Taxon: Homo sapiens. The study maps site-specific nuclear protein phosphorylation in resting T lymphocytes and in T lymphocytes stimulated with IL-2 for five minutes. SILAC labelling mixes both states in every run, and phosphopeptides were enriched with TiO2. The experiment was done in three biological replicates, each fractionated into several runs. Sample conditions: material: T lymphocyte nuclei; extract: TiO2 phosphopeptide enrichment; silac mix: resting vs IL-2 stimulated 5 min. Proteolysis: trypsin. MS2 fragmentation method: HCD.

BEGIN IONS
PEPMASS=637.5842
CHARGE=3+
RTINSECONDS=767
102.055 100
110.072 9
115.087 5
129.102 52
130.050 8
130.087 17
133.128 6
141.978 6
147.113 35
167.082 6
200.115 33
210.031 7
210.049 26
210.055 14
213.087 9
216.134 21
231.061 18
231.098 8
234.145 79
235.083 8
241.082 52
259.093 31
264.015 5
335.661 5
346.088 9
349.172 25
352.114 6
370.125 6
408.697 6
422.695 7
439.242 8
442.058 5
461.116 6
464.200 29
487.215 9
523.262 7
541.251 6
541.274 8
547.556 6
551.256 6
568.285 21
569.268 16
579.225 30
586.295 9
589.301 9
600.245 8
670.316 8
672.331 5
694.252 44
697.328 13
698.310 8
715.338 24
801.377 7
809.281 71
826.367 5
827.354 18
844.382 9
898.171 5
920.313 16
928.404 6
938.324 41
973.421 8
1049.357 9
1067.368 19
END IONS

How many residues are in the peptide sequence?
It has 15 residues.

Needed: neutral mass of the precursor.
Take the m/z, subtract 1.00728, multiply what remains by 3, and you get 1909.731 Da.

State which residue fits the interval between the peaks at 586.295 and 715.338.
For a gap of 129.043, the match is glutamate (E), with residue mass 129.043.

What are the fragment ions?
147.113 y1 +K
234.145 y2 +S
349.172 y3 +D
464.200 y4 +D
579.225 y5 +D
694.252 y6 +D
809.281 y7 +D
938.324 y8 +E
1067.368 y9 +E
200.115 b1 +[Carbamyl]-R
586.295 b4 +KEE
715.338 b5 +E
844.382 b6 +E
422.695 b6++
973.421 b7 +E
487.215 b7++
129.102 y1-H2O
130.087 y1-NH3
216.134 y2-H2O
920.313 y8-H2O
1049.357 y9-H2O
439.242 b3-H2O
568.285 b4-H2O
569.268 b4-NH3
697.328 b5-H2O
698.310 b5-NH3
826.367 b6-H2O
827.354 b6-NH3
600.245 b9-H2O++
231.061 int(DD)
231.098 int(EE-CO)
241.082 int(EE-H2O)
259.093 int(EE)
346.088 int(DDD)
461.116 int(DDDD)
102.055 imm(E)

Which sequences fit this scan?
[Carbamyl]-RKEEEEEEDDDDDSK
Certainty: near certain, 99%

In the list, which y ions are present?
y1, y2, y3, y4, y5, y6, y7, y8 and y9.